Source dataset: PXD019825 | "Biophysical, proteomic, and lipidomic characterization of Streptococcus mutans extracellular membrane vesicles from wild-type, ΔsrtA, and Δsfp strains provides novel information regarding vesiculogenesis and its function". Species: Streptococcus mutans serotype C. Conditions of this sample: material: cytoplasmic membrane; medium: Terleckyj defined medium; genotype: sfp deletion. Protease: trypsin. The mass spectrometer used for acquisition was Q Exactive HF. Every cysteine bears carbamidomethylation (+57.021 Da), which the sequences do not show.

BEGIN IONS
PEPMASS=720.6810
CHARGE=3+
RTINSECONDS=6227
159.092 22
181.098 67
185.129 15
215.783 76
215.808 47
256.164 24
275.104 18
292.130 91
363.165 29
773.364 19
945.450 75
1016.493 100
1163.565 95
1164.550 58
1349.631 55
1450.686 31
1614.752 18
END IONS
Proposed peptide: YQAAIYTWFATANHAFER - very likely, 90%
Molecular formula: C102H138N26O27
Calculated monoisotopic mass: 2159.0225 Da
Error: -0.6 ppm
Source protein: Aminoacyltransferase (IGS65_004440, A0AAX1K6G2)
Location: 326-343
Protein's organism: Streptococcus mutans
Residues whose order the peaks leave open: Y1-Q2, A4-Y6, T11-A12, N13-R18
Labelled peaks: immonium W at 159.092 | int(AI) at 185.129 | int(AAI) at 256.164 | b2-NH3+ at 275.104 | b2+ at 292.130 | b3+ at 363.165 | y6+ at 773.364 | y8+ at 945.450 | y9+ at 1016.493 | y10+ at 1163.565 | y11+ at 1349.631 | y12+ at 1450.686